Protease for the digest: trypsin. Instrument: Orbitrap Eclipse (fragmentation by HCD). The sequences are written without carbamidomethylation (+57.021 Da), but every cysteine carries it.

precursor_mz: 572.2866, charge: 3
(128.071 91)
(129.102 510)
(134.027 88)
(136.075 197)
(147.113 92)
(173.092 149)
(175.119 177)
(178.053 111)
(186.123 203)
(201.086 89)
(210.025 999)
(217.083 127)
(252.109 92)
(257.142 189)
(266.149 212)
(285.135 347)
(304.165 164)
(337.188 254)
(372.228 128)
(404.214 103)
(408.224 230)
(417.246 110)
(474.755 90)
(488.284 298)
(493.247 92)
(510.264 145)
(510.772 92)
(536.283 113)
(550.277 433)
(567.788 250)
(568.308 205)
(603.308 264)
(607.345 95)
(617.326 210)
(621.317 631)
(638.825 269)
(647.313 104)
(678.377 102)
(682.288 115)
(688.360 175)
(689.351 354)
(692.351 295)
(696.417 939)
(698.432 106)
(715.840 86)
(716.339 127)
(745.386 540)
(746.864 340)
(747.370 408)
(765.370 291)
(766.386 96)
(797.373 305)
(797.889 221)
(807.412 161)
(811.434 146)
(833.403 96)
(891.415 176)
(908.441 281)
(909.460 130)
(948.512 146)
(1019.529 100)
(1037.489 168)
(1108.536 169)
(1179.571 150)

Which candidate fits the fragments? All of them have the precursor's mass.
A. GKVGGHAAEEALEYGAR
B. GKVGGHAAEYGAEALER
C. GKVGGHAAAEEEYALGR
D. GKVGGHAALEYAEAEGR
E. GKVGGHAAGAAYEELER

Chosen: B (GKVGGHAAEYGAEALER). The b and y ions that match come to 12 for A, 17 for B, 9 for C, 9 for D and 10 for E.

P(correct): 0.90
Peak assignments:
mz,ion
136.075,imm Y
175.119,y_1
186.123,b_2
252.109,internal GGH
304.165,y_2
404.214,b_9 2+
417.246,y_3
488.284,y_4
617.326,y_5
678.377,b_8
688.360,y_6
715.840,y_14 2+
716.339,y_14 2+ 13C
745.386,y_7
765.370,y_15 2+
807.412,b_9
891.415,y_8-NH3
908.441,y_8
1037.489,y_9
1108.536,y_10
1179.571,y_11